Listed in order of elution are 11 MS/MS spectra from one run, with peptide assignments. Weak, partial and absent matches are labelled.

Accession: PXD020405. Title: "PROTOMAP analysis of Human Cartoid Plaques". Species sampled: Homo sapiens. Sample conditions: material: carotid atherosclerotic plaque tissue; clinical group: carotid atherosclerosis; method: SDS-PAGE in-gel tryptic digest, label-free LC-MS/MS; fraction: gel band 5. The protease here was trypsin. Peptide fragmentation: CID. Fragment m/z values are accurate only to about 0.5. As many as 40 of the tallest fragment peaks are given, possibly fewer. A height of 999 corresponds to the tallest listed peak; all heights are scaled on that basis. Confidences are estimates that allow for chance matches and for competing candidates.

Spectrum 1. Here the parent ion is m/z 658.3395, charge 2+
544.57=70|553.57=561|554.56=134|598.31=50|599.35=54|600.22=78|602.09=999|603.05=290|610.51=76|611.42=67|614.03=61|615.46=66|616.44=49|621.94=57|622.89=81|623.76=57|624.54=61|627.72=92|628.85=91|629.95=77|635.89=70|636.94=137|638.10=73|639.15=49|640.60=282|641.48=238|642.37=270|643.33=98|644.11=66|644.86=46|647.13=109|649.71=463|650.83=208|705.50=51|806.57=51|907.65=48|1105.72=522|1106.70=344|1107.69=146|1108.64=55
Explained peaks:
705.50: y5+
806.57: y6+ +T
1105.72: y9+ +PTT
553.57: y9++
602.09: y10++ +P
649.71: precursor-H2O++
1106.70: y9+ 13C
Possible peptides: {"LPPTTTC(pam)QQQK": "about even"}

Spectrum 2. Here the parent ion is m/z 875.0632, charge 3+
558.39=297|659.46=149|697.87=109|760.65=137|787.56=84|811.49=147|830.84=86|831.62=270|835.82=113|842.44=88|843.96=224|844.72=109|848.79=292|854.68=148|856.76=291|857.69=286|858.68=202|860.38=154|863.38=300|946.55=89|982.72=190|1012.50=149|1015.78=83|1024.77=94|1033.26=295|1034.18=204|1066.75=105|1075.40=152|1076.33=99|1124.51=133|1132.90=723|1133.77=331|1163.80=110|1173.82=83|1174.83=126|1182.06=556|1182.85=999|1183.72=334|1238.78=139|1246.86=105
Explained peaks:
558.39: y5+
659.46: y6+ +T
787.56: y7+ +Q
946.55: y16++
1075.40: y18++ +QE
1132.90: y19++ +D
860.38: b7+
854.68: b14++
982.72: b16++ +QQ
1033.26: b17++ +T
1238.78: b21++
842.44: b7-H2O+
Possible peptides: {"MQVDQEEPHVEEQQQQTPAENK with an M+1 precursor": "about even", "MQVDQEEPHVEEQ(deam)QQQTPAENK": "less likely", "MQVDQEEPHVEEQQ(deam)QQTPAENK": "less likely", "MQVDQEEPHVEEQQQ(deam)QTPAENK": "less likely"}

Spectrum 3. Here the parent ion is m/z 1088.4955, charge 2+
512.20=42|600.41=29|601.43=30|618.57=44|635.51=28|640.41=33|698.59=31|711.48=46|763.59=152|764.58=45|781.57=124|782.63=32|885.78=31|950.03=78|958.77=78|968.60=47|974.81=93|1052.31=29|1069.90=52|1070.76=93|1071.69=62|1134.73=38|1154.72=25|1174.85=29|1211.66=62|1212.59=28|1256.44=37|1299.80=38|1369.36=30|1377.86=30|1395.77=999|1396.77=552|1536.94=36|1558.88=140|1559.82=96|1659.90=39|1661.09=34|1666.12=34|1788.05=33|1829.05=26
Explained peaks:
640.41: y4+
711.48: y5+ +A
968.60: y7+ +EQ
1154.72: y9+ +GE
1211.66: y10+ +G
1395.77: y12+ +PS
698.59: y12++
1558.88: y13+ +Y
1659.90: y14+ +T
1788.05: y15+ +Q
958.77: y16++ +Q
618.57: b5+
781.57: b6+ +Y
1536.94: b14+
1377.86: y12-H2O+
600.41: b5-H2O+
601.43: b5-NH3+
763.59: b6-H2O+
782.63: b6+ 13C
1212.59: y10+ 13C
1396.77: y12+ 13C
1559.82: y13+ 13C
1661.09: y14+ 13C
Possible peptides: {"FIQQTYPSGGEEQAQYC(cam)R(me)": "highly likely"}

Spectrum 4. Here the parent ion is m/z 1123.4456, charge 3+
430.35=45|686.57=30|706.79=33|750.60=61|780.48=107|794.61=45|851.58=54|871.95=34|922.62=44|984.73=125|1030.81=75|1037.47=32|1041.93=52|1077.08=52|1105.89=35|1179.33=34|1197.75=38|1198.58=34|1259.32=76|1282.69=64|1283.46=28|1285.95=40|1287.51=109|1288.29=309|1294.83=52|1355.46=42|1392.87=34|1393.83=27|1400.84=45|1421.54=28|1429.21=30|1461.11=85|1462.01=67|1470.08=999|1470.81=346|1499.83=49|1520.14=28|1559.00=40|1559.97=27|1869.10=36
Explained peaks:
780.48: y6+
922.62: y8+ +AA
1037.47: y9+ +D
1197.75: y10+ +C(cam)
1499.83: y13+ +SSQ
750.60: y13++
871.95: y16++ +GSV
984.73: y18++ +PQ
1288.29: y23++
1470.08: y27++
430.35: b4+
794.61: b8+
1461.11: y27-H2O++
1198.58: y10+ 13C
Possible peptides: {"DSQVPGPIGC(cam)N(deam)C(cam)DPQGSVSSQC(cam)DAAGQC(cam)QC(cam)K": "about even", "DSQVPGPIGC(cam)NC(cam)DPQ(deam)GSVSSQC(cam)DAAGQC(cam)QC(cam)K": "about even"}
The doubt is over which residue is modified.

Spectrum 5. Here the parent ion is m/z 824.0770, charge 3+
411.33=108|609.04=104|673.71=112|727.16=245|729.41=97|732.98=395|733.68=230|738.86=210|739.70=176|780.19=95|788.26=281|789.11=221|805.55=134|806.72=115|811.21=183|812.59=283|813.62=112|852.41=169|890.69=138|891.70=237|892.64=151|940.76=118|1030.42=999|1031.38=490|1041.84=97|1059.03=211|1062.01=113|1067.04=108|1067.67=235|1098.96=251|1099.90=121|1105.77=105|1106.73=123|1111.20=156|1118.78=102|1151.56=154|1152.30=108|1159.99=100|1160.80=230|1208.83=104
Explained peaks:
729.41: y6+
609.04: y10++
673.71: y11++ +E
788.26: y13++ +TE
1030.42: y17++
1098.96: y18++ +H
732.98: y18+++
411.33: b3+ +C(cam)IH
1041.84: b17++
1105.77: b18++ +Q
Possible peptides: {"C(cam)IHPC(cam)IITEENMNKNNIQLK with an M+1 precursor": "more likely than not"}

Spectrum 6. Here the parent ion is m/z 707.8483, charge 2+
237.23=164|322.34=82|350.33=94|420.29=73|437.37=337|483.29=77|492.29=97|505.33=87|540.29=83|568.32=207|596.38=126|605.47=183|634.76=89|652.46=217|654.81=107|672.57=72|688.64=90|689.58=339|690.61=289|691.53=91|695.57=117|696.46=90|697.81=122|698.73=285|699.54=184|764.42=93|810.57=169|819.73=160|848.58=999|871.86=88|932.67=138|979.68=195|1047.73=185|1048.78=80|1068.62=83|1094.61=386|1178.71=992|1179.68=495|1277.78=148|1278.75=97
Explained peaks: nothing assigned
Possible peptides: no peptide assigned

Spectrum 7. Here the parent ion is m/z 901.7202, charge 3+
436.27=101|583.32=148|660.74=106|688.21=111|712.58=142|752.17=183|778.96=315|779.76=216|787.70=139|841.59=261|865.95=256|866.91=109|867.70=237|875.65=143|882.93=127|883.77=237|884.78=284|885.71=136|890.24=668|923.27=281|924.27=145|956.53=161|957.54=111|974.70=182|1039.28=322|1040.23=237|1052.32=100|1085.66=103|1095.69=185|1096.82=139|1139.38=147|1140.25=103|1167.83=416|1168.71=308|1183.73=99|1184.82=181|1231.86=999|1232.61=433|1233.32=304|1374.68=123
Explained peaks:
436.27: y3+ +TC(cam)R
583.32: y4+ +F
712.58: y5+ +E
841.59: y6+ +E
956.53: y7+ +D
1085.66: y8+ +E
1374.68: y10+ +C(cam)E
688.21: y10++
752.17: y11++ +K
787.70: y12++ +A
974.70: y15++ +EC(pam)A
1039.28: y16++ +E
1095.69: y17++ +I
1139.38: y18++ +S
1167.83: y19++ +G
778.96: y19+++
1231.86: y21++ +GA
1183.73: b12-H2O+
923.27: b17-H2O++
1052.32: b19-H2O++
957.54: y7+ 13C
Possible peptides: {"QLGAGSIEEC(pam)AAKC(cam)EEDEEFTC(cam)R": "more likely than not"}

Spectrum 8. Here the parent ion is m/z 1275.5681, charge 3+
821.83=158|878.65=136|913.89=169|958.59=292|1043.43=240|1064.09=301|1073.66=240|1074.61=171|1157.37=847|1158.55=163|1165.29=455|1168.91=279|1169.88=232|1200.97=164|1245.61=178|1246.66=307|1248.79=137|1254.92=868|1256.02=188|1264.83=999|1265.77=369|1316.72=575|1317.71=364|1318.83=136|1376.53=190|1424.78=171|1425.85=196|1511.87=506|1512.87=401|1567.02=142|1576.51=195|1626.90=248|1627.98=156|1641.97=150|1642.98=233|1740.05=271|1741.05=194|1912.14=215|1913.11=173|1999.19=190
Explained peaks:
878.65: y8+
1264.83: y12+
1424.78: y13+ +C(cam)
1511.87: y14+ +S
1626.90: y15+ +D
1740.05: y16+ +L
1912.14: y18+ +GD
1999.19: y19+ +S
1254.92: y24++
958.59: b9+
1073.66: b10+ +D
1642.98: b15+
1157.37: b22++
1567.02: y30-H2O++
1074.61: b10+ 13C
1265.77: y12+ 13C
1512.87: y14+ 13C
1627.98: y15+ 13C
1741.05: y16+ 13C
1913.11: y18+ 13C
Possible peptides: {"SEDSKKPADDQ(deam)DPIDALSGDLDSC(cam)PSTTETSQNTAK": "more likely than not"}

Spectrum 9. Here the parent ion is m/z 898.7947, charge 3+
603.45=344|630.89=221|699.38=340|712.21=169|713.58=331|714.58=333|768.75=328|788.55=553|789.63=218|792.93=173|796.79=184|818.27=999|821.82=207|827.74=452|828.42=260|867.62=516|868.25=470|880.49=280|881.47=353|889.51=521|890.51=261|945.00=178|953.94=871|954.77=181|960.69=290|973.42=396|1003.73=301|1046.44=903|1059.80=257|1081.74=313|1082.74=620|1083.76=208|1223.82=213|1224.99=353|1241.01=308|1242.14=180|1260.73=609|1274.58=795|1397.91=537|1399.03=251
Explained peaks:
603.45: y5+
788.55: y7+ +GQ
889.51: y8+ +T
960.69: y9+ +A
1059.80: y10+ +V
712.21: b13++
868.25: b16++ +LVV
953.94: b18++ +AT
1274.58: b24++
945.00: b18-H2O++
789.63: y7+ 13C
890.51: y8+ 13C
Possible peptides: {"TAHLDEEVN(deam)KGDILVVATGQPEMVK": "more likely than not"}

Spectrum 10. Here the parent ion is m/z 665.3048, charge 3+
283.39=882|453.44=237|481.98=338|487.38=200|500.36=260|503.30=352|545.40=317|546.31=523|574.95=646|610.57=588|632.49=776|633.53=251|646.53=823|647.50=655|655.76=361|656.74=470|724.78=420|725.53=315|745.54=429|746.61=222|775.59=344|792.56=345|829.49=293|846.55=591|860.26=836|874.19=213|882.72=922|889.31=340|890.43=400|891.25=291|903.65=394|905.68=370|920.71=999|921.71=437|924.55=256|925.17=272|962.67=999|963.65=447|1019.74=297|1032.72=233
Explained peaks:
503.30: y4+
632.49: y5+ +E
745.54: y6+ +L
905.68: y7+ +C(cam)
453.44: y7++
962.67: y8+ +G
481.98: y8++
574.95: y9++ +W
610.57: y10++ +A
882.72: y15++
546.31: b5+
775.59: b7+ +NN(deam)
846.55: b8+ +A
1032.72: b9+ +W
545.40: b10++ +G
860.26: b15++
924.55: b16++ +E
829.49: b8-NH3+
633.53: y5+ 13C
963.65: y8+ 13C
Possible peptides: {"MVSDINN(deam)AWGC(cam)LEQVEK": "more likely than not", "MVSDIN(deam)NAWGC(cam)LEQVEK": "less likely"}
The doubt is over which residue is modified.

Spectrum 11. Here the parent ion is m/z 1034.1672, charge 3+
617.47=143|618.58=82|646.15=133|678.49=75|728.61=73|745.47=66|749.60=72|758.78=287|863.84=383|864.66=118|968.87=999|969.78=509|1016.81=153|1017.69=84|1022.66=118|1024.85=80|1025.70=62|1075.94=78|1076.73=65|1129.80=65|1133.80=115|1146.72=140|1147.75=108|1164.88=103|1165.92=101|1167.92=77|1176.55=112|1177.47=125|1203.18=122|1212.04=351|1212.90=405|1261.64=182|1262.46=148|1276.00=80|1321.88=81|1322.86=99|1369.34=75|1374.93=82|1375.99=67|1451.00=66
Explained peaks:
863.84: y15++
968.87: y17++ +PL
1212.04: y22++
1369.34: y25++ +SQV
678.49: b6+
749.60: b7+ +A
1164.88: b11+
1374.93: b13+ +PL
1016.81: y18-H2O++
1167.92: y21-H2O++
1146.72: b11-H2O+
1176.55: y10-H2O+ or y21++
1261.64: b12+ or y23++
1375.99: b13+ 13C
Possible peptides: {"SEFSQVASNTIPLPLPQPNTC(cam)KDN(deam)GPC(cam)K": "more likely than not", "SEFSQVASNTIPLPLPQPN(deam)TC(cam)KDNGPC(cam)K": "less likely"}
The doubt is over which residue is modified.